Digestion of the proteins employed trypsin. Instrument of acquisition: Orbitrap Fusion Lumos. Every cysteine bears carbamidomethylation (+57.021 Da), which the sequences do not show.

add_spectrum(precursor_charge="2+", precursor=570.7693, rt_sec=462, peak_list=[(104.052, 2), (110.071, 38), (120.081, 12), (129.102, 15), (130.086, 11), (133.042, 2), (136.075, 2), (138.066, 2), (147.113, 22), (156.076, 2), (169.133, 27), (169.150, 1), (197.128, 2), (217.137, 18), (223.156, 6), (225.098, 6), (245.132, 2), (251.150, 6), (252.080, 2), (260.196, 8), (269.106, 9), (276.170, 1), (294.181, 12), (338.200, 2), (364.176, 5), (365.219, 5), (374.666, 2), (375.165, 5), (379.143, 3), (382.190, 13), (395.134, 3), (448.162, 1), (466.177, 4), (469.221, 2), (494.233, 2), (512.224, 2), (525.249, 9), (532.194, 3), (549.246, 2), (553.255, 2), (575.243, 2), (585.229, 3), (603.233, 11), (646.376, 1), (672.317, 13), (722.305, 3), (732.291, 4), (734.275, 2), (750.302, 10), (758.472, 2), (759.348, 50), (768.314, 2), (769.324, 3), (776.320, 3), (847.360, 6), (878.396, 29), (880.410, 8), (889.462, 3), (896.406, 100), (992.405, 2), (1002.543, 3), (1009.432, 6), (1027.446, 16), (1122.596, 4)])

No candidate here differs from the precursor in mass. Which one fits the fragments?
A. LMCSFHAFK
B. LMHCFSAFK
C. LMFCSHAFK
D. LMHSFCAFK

Option: D; peptide: LMHSFCAFK. Matched ions (b and y): 8 for A, 10 for B, 8 for C and 13 for D.

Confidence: very strong
Marked peaks: y1 147.11, y2 294.18, y3 365.22, y4 525.25, y5 672.32, y6 759.35, y7 896.41, y8 1027.45, b2 245.13, b3 382.19, b4 469.22, b6 776.32, b7 847.36, y1-H2O 129.10, y1-NH3 130.09, y2-H2O 276.17, y7-H2O 878.40, y8-H2O 1009.43, b3-H2O 364.18, a2 217.14, HS internal 225.10, MH internal 269.11, FCA internal 379.14, SFC internal 395.13, SFCA internal 466.18, HSFC internal 532.19, imm. M 104.05, imm. H 110.07, imm. F 120.08, imm. C(cam) 133.04